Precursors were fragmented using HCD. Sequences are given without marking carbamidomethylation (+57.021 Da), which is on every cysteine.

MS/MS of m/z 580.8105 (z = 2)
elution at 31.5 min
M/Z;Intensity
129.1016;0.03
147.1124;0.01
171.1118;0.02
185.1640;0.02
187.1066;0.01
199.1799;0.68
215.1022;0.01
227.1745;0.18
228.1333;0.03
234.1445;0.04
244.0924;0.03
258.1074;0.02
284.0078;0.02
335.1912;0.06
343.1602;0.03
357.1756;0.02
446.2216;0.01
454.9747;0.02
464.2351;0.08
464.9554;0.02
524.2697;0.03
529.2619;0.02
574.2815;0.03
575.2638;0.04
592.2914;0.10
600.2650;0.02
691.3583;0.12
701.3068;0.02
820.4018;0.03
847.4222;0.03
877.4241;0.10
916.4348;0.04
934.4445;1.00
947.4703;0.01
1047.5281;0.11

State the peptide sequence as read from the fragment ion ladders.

The precursor, m/z 580.8105 with charge state 2+, has neutral mass 1159.606 Da.

y series, C-terminal end first, starting from the mass of water plus a proton (19.018):
y1 147.1124: +128.0946 = K
y2 234.1445: +87.0321 = S
y3 335.1912: +101.0467 = T
y4 464.2351: +129.0439 = E
y5 592.2914: +128.0563 = Q
y6 691.3583: +99.0669 = V
y7 820.4018: +129.0435 = E
y8 877.4241: +57.0223 = G
y9 934.4445: +57.0204 = G
y10 1047.5281: +113.0836 = L/I
MH+ exceeds the last y ion by 113.09, corresponding to L/I

The match is LLGGEVQETSK (calculated mass 1159.608 Da). The masses do not tell L from I, so that choice is not read from the ladders.

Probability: 99%
Peaks accounted for: 129.1016 y1-H2O, 147.1124 y1, 171.1118 LG internal, 199.1799 a2, 227.1745 b2, 228.1333 VQ internal, 234.1445 y2, 244.0924 GGE internal, 258.1074 QE internal, 335.1912 y3, 343.1602 GGEV internal, 357.1756 EVQ internal, 446.2216 y4-H2O, 464.2351 y4, 524.2697 y10 2+, 574.2815 y5-H2O, 575.2638 y5-NH3, 592.2914 y5, 691.3583 y6, 820.4018 y7, 877.4241 y8, 916.4348 y9-H2O, 934.4445 y9, 1047.5281 y10